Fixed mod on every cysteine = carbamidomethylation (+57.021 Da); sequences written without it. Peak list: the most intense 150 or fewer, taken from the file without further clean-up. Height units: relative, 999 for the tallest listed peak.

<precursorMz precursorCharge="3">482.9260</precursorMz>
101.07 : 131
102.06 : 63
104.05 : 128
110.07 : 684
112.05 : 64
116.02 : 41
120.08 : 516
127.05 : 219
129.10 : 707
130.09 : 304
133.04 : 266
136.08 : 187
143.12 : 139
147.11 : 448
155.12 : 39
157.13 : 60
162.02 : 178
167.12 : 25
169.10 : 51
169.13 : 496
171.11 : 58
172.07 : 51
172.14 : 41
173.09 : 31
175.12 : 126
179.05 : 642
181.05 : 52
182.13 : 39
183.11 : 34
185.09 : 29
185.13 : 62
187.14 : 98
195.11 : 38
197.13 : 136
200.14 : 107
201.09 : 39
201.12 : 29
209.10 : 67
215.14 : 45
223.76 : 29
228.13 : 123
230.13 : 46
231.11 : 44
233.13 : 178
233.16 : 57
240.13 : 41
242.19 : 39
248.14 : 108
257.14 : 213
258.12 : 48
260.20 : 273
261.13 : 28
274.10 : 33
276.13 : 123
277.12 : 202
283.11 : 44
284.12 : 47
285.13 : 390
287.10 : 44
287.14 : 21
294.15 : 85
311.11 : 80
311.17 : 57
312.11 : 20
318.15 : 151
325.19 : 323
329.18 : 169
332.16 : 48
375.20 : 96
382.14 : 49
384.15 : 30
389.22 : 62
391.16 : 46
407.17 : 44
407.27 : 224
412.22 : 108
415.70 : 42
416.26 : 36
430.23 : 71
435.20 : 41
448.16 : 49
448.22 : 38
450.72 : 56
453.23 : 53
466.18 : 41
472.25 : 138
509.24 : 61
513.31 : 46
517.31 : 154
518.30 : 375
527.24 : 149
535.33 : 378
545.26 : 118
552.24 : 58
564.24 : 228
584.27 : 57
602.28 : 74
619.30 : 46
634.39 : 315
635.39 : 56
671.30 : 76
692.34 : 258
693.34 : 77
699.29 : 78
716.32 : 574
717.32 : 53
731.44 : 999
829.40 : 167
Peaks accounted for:
m/z 101.07: imm(Q)
m/z 102.06: imm(E)
m/z 120.08: imm(F)
m/z 129.10: y(1)-H2O
m/z 130.09: y(1)-NH3
m/z 147.11: y(1)
m/z 172.14: a(2)
m/z 182.13: b(2)-H2O
m/z 183.11: b(2)-NH3
m/z 200.14: b(2)
m/z 242.19: y(2)-H2O
m/z 260.20: y(2)
m/z 274.10: internal TN[Deamidated]G
m/z 287.10: internal N[Deamidated]GN
m/z 311.17: b(3)-H2O
m/z 325.19: internal PVQ
m/z 329.18: b(3)
m/z 375.20: internal VQF
m/z 384.15: internal N[Deamidated]GNP
m/z 389.22: internal QFL
m/z 407.27: y(3)
m/z 412.22: b(4)-H2O
m/z 430.23: b(4)
m/z 448.22: b(9)-NH3²⁺
m/z 472.25: internal PVQF
m/z 517.31: y(4)-H2O
m/z 518.30: y(4)-NH3
m/z 527.24: b(5)-H2O
m/z 535.33: y(4)
m/z 545.26: b(5)
m/z 584.27: b(6)-H2O
m/z 602.28: b(6)
m/z 634.39: y(5)
m/z 635.39: y(5)+i
m/z 699.29: b(7)-NH3
m/z 716.32: b(7)
m/z 717.32: b(7)+i
m/z 731.44: y(6)
Interpretation: KAETN[Deamidated]GNPVQFLK
P(correct): 0.99
Could also be: n/a
PTMs: deamidation on N5; Mass error: +3.3 ppm; Cleavages seen: 11 of 12; Precursor neutral mass: 1445.756 Da; Stretches of unproven order: K1-A2

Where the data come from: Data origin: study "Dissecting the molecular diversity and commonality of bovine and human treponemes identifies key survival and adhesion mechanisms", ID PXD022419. The sample: organism: Treponema pedis; material: cell pellet. The protein sample was treated with trypsin for digestion. Acquisition instrument: Q Exactive.